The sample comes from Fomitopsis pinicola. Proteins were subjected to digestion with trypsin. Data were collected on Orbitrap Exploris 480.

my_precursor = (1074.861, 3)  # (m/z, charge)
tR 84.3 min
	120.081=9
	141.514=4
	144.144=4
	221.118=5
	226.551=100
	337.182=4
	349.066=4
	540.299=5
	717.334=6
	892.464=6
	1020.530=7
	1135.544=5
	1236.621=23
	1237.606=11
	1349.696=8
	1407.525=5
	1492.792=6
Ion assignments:
  120.081 imm(F)
  717.334 b6
  892.464 y8
  1020.530 y10
  1135.544 y11
  1236.621 y12
  1349.696 y13
Proposed peptide: SAFPQWKPSQTTGGNASQITDGAAAVMLMTR
Probability correct: 60%
Next best: another sequence or form 40%
Observed mass: 3221.561 Da